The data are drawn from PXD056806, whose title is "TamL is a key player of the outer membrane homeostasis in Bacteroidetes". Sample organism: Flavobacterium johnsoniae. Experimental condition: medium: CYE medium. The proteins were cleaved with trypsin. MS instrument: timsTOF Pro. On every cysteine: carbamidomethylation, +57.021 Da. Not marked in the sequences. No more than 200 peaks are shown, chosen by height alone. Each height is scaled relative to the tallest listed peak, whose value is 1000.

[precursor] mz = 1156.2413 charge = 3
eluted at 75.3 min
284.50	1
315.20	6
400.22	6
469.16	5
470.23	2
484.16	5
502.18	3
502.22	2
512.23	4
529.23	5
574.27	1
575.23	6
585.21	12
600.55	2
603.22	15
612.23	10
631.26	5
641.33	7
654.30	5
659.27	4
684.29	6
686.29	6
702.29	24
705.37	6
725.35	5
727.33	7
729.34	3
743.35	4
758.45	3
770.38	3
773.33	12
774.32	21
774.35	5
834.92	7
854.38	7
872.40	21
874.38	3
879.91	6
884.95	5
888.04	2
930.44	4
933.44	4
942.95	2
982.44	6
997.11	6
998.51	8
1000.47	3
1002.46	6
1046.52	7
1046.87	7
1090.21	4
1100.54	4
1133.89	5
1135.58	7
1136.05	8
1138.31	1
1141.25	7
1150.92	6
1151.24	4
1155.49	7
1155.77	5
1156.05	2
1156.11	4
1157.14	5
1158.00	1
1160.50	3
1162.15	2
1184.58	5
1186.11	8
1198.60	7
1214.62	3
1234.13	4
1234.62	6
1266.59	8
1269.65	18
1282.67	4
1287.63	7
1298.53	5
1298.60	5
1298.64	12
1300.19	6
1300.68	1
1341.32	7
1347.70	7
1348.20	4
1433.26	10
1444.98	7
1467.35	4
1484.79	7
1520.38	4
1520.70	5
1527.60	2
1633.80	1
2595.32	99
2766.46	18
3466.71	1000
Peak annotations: y3 = 315.20, y14 = 1184.58, y15(2+) = 641.33, y16(2+) = 705.37, y22(2+) = 998.51, y26(2+) = 1234.13, y27(2+) = 1269.65, y28 = 2595.32, y29(2+) = 1347.70, y35(2+) = 1633.80, b5 = 502.18, b6 = 603.22, b7 = 702.29, b8 = 773.33, b9 = 872.40, b11 = 1000.47, b13 = 1198.60, y21-NH3(2+) = 933.44, y23-NH3(2+) = 1046.52, b5-H2O = 484.16, b6-H2O = 585.21, b7-H2O = 684.29, b9-H2O = 854.38, b11-H2O = 982.44, a6 = 575.23, p = 3466.71, y29(2+) iso1 = 1348.20
Likeliest peptide: AEEGDTVAVGAVVCLIDTDAAKPAGSGSAAPAAEAPK - 60% / something unlisted - 40%
Observed mass: 3465.702 Da